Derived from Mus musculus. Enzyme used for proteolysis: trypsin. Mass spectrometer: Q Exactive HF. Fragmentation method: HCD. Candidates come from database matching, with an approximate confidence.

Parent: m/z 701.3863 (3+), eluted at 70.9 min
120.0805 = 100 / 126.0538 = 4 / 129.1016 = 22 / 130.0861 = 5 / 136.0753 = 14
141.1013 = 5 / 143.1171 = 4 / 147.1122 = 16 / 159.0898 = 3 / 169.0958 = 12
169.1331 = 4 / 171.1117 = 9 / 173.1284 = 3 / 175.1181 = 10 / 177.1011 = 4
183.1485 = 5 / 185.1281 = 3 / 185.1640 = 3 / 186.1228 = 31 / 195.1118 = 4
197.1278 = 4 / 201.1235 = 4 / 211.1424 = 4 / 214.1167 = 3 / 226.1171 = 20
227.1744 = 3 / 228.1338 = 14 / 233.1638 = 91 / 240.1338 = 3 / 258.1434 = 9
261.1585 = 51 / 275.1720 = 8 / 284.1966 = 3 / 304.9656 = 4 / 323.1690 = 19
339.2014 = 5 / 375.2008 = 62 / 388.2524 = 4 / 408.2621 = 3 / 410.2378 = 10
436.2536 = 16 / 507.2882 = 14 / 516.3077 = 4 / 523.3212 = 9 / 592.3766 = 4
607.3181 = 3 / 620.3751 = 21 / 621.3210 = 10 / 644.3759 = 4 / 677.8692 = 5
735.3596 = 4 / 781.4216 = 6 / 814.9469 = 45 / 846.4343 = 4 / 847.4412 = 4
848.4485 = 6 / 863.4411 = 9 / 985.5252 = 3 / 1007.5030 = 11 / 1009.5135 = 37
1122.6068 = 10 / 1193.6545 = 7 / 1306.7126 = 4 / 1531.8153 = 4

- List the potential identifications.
  * FINVPPQIALPMHQQLQK (confidence 99%)

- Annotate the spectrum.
  147.11 y1 +K | 275.17 y2 +Q | 388.25 y3 +L | 516.31 y4 +Q | 644.38 y5 +Q | 781.42 y6 +H | 1009.51 y8 +PM | 1122.61 y9 +L | 1193.65 y10 +A | 1306.71 y11 +I | 1531.82 y13 +PQ | 814.95 y14^2 +P | 261.16 b2 +FI | 375.20 b3 +N | 129.10 y1-18 | 130.09 y1-17 | 258.14 y2-17 | 233.16 a2 | 169.13 internal-VP-28 | 183.15 internal-LP-28 | 185.13 internal-IA | 186.12 internal-NV-28 | 195.11 internal-PP | 197.13 internal-VP | 211.14 internal-LP | 214.12 internal-NV | 226.12 internal-PQ | 228.13 internal-IN | 323.17 internal-PPQ | 339.20 internal-PQI | 410.24 internal-PQIA | 436.25 internal-PPQI | 507.29 internal-PPQIA | 523.32 internal-PQIAL | 620.38 internal-PPQIAL | 735.36 internal-PMHQQL | 120.08 immonium F

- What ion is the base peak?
  m/z 120.0805 is immonium F: the immonium ion of phenylalanine.

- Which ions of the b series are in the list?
  b2 and b3.